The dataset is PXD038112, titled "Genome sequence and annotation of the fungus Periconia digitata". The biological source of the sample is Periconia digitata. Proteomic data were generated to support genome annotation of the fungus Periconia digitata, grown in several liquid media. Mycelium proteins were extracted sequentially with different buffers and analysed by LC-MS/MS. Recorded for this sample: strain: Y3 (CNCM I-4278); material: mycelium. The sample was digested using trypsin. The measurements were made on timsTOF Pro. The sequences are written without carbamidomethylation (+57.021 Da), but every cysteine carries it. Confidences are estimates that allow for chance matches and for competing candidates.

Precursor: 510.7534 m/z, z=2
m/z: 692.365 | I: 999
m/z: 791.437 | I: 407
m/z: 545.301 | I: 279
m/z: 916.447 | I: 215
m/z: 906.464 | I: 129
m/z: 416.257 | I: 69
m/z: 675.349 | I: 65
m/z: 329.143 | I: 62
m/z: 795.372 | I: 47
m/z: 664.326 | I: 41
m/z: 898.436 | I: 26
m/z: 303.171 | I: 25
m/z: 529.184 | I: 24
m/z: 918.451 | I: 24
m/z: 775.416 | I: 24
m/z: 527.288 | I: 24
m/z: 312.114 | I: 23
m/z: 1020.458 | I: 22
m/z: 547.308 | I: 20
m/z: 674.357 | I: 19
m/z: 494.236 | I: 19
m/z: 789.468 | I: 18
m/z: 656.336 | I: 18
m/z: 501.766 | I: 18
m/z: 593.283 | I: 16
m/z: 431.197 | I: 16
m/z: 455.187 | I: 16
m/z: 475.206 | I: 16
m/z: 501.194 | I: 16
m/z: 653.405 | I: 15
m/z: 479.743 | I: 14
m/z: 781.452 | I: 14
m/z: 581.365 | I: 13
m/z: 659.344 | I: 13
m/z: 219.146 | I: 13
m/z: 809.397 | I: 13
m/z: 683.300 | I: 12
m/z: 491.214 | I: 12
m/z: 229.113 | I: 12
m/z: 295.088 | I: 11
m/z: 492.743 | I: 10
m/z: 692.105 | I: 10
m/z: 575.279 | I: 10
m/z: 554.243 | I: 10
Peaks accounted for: 303.171 is y2+, 312.114 is b3-NH3+, 329.143 is b3+, 416.257 is y3+, 491.214 is int. DVFE, 527.288 is y4-H2O+, 545.301 is y4+, 674.357 is y5-H2O+, 675.349 is y5-NH3+, 692.365 is y5+, 791.437 is y6+, 906.464 is y7+
Call: NDVFELQR [99%]
PTMs: none; Molecular formula: C44H69N13O15; Calculated monoisotopic mass: 1019.5036 Da; Share of listed intensity explained: 73%; Cleavages seen: 6 of 7; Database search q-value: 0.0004; Taxon: Periconia digitata; Neutral mass: 1019.492 Da